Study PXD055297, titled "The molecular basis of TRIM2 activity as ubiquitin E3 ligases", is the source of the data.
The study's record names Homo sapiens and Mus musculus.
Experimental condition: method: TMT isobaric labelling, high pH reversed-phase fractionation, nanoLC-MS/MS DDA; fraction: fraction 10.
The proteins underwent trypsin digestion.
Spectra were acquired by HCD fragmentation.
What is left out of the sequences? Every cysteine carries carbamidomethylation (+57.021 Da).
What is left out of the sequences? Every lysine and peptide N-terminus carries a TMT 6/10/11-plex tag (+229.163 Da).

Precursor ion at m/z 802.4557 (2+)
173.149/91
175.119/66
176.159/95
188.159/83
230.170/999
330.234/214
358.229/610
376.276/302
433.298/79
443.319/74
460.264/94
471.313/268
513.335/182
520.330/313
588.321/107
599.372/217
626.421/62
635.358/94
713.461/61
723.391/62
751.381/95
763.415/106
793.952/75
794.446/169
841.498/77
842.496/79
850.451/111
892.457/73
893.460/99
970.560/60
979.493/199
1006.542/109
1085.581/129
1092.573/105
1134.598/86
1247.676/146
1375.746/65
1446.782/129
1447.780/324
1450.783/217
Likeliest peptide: QIQLEQDSGK
Confidence: very high, 99%
PTMs: only the fixed ones
Elemental formula: C63[13C]8H120N16[15N]2O23
Calculated monoisotopic mass: 1602.8983 Da
Precursor mass error: -0.9 ppm
Intensity explained: 54%
Cleavages seen: 9 of 9
Measured neutral mass: 1602.897 Da
Order taken from the database: none
Annotation:
mz,ion
230.170,whole tag
330.234,a1
358.229,b1
376.276,y1
433.298,y2
443.319,a2
471.313,b2
520.330,y3
599.372,b3
635.358,y4
763.415,y5
841.498,b5
842.496,b5 13C
892.457,y6